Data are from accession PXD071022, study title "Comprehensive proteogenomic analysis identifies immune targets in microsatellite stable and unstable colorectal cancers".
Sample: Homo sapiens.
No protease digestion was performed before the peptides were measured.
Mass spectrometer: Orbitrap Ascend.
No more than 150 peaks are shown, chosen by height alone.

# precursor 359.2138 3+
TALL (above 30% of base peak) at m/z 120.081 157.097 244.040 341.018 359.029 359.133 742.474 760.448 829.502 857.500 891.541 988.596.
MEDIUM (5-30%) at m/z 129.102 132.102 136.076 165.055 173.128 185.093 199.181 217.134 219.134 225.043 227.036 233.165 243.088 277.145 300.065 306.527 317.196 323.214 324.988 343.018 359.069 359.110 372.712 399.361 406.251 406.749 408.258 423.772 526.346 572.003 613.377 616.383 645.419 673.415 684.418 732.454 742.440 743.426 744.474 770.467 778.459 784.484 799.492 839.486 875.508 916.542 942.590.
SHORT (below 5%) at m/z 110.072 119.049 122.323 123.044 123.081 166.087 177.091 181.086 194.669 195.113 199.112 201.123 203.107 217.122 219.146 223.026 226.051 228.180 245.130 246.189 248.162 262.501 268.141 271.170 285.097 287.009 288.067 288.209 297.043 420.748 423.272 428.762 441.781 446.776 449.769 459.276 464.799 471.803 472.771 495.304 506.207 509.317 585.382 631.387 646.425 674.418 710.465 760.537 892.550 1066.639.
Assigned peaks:
imm(F): 120.081
y_1: 132.102
a_2: 157.097
b_2: 185.093
y_2-H2O: 201.123
y_2: 219.134
b_6(2+): 372.712
b_8(2+): 472.771
int. KRQL: 526.346
y_5: 616.383
y_6: 744.474
int. PFKRQL: 770.467
a_7: 829.502
b_7-H2O: 839.486
b_7: 857.500
y_7: 891.541
y_7 iso1: 892.550
y_8: 988.596
Candidates, best first:
* SPFKRQLSL, probability 0.99
Modifications: none; Precursor error: +0.9 ppm; Bond coverage: 7 of 8; Observed mass: 1074.620 Da; Order taken from the database: R5-Q6